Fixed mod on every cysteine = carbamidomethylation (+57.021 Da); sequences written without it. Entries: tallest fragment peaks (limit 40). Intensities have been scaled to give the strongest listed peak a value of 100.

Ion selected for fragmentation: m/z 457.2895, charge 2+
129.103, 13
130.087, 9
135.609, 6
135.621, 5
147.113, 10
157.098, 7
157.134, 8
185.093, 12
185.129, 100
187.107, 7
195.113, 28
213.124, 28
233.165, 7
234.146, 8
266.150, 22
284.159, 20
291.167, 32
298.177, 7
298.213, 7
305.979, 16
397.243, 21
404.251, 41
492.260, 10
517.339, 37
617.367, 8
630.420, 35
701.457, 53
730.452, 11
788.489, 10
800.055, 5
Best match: [Delta:H(2)C(2)]-VSALLLGSK
Confidence in the match: 90%
Lower-ranked matches: none close
Monoisotopic mass: 912.5644 Da; Precursor error: +0.0 ppm; Explained intensity: 81%; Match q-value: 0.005; Species: Clostridioides difficile; Neutral mass: 912.564 Da; Order not shown by the fragments: none
Interpreted peaks: y1-H2O 129.103 | y1-NH3 130.087 | y1 147.113 | a2 185.129 | b2-H2O 195.113 | b2 213.124 | y2 234.146 | b3-H2O 266.150 | b3 284.159 | y3 291.167 | int ALL 298.213 | b4 397.243 | y4 404.251 | y5 517.339 | y6 630.420 | y7 701.457 | y8 788.489

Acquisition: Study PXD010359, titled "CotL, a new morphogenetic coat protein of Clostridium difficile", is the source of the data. Species sampled: Clostridioides difficile 630. The sample: strain: 630; material: spores; extract: total spore proteins, urea 8 M. The digesting enzyme was trypsin. Note that the data were acquired on Q Exactive HF with HCD fragmentation.